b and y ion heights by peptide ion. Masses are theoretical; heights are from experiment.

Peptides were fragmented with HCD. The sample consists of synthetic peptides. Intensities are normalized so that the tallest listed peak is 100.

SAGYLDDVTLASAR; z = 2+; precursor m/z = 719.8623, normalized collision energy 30
159.0764 16 b2; 175.1190 4 y1; 216.0979 32 b3; 246.1561 4 y2; 333.1881 14 y3; 379.1612 23 b4
404.2252 19 y4; 474.2433 5 y9^2; 492.2453 7 b5; 517.3093 14 y5; 607.2722 3 b6; 618.3569 48 y6
717.4254 25 y7; 722.2991 2 b7; 821.3676 1 b8; 832.4523 34 y8; 947.4792 100 y9; 1060.5634 73 y10
1223.6266 5 y11; 1280.6481 13 y12

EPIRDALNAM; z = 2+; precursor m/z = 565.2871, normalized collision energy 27
150.0583 100 y1; 221.0954 83 y2; 335.1384 19 y3; 455.2431 17 b8^2; 490.7616 29 b9^2; 500.7658 15 y9^2
682.3519 15 b6; 795.4359 52 b7; 909.4789 94 b8; 980.5160 54 b9

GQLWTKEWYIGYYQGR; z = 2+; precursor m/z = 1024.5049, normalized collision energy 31
175.1190 4 y1; 186.0873 94 b2; 232.1404 5 y2; 299.1714 75 b3; 360.1990 7 y3; 485.2507 21 b4
523.2623 29 y4; 586.2984 21 b5; 686.3256 16 y5; 731.8593 7 y11^2; 743.3471 86 y6; 782.3832 9 y12^2
843.4359 28 b7; 856.4312 55 y7; 875.4229 23 y13^2; 931.9648 8 y14^2; 1019.4945 91 y8; 1029.5153 8 b8
1205.5739 100 y9; 1334.6165 95 y10; 1462.7114 42 y11; 1563.7590 36 y12

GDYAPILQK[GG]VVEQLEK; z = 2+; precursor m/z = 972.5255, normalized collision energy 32
147.1128 9 y1; 276.1554 13 y2; 336.1190 69 b3; 389.2395 11 y3; 407.1561 17 b4; 504.2089 12 b5
517.2980 14 y4; 617.2930 10 b6; 646.3406 24 y5; 664.3826 16 y10^2; 730.3770 8 b7; 745.4091 27 y6
769.4510 100 y12^2; 804.9696 13 y13^2; 844.4775 32 y7; 858.4356 4 b8; 1086.6154 34 y8; 1100.5735 5 b9
1214.6740 33 y9; 1327.7579 47 y10; 1440.8420 11 y11; 1537.8948 60 y12; 1608.9319 3 y13

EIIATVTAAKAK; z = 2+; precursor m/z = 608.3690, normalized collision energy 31
147.1128 78 y1; 218.1499 16 y2; 243.1339 88 b2; 346.2449 8 y3; 356.2180 25 b3; 395.2451 13 y8^2
417.2820 11 y4; 427.2551 13 b4; 430.7636 11 y9^2; 487.3057 43 y10^2; 488.3191 17 y5; 528.3028 7 b5
543.8477 6 y11^2; 589.3668 58 y6; 627.3712 20 b6; 688.4352 41 y7; 789.4828 81 y8; 860.5200 100 y9
973.6041 64 y10

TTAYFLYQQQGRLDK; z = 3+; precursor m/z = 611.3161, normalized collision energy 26
147.1128 4 y1; 203.1026 27 b2; 262.1397 2 y2; 274.1397 5 b3; 375.2238 1 y3; 437.2031 2 b4
486.7647 3 y8^2; 568.2964 15 y9^2; 588.3464 4 y5; 624.8384 21 y10^2; 698.3726 45 y11^2; 716.4050 3 y6
779.9042 46 y12^2; 815.4229 100 y13^2; 844.4636 4 y7; 865.9467 12 y14^2; 972.5221 3 y8; 1135.5854 3 y9
1248.6696 1 y10